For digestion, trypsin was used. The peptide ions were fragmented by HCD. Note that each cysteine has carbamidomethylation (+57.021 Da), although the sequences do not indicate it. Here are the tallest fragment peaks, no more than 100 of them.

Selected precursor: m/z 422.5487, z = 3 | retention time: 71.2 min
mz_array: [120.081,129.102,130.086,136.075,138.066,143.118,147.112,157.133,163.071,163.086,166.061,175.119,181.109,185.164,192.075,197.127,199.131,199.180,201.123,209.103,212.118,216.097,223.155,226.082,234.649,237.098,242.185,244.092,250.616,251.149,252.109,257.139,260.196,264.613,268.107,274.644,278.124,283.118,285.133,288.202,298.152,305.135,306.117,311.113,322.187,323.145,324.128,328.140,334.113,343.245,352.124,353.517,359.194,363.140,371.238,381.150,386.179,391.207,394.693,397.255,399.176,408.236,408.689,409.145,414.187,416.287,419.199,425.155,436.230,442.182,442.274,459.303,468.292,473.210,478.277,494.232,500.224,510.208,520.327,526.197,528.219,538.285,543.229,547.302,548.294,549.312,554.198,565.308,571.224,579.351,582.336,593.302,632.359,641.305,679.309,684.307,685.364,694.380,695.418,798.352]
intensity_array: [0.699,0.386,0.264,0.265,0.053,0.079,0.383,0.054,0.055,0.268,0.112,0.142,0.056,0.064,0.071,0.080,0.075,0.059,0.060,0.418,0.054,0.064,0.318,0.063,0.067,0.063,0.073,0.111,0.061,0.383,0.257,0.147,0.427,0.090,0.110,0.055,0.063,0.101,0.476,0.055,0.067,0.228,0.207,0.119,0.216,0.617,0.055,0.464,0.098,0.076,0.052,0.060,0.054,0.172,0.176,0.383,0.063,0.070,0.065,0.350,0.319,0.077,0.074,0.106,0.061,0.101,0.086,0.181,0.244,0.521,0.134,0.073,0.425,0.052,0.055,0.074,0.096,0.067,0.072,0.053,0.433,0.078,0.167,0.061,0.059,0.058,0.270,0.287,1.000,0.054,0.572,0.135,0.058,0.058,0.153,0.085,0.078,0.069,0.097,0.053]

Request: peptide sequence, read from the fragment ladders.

Taking the precursor at m/z 422.5487 with its charge of 3+, we get a neutral mass of 1264.624 Da.

The y ions, taken from the C-terminus, build up from water plus a proton (19.018):
y1 147.112: +128.094 = K
y2 260.196: +113.084 = L/I
y3 397.255: +137.059 = H
y4 468.292: +71.037 = A
y5 582.336: +114.044 = N
y6 695.418: +113.082 = L/I
Subtract the last y ion from the whole peptide (MH+): 570.21 = residues left unassigned

Take a proton (1.007) as the start and read the b series from the N-terminus:
b ion 328.140: +327.133 = residues left unassigned
b ion 442.182: +114.042 = N
b ion 571.224: +129.042 = E
b ion 684.307: +113.083 = L/I
b ion 798.352: +114.045 = N

Together the steps give <327.133>NELNAHLK, with each open stretch written as its mass. Leu and Ile weigh the same, so both are written L.

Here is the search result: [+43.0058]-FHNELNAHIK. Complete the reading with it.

The gap of 327.133 is [+43.0058]-FH, calculated 327.133.
The peptide's calculated mass is 1264.631 Da.

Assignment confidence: 99%
Assignments:
120.081 immonium F
129.102 y1-H2O
130.086 y1-NH3
147.112 y1
163.086 a1
199.131 y3++
234.649 y4++
242.185 y2-H2O
260.196 y2
322.187 internal-AHI
323.145 internal-NAH
328.140 b2
359.194 y9+++
363.140 internal-HNE-H2O
381.150 internal-HNE
397.255 y3
414.187 a3
425.155 b3-NH3
436.230 internal-LNAH
442.182 b3
468.292 y4
494.232 internal-HNEL
538.285 y9++
543.229 a4
554.198 b4-NH3
565.308 y5-NH3
571.224 b4
582.336 y5
684.307 b5
695.418 y6
798.352 b6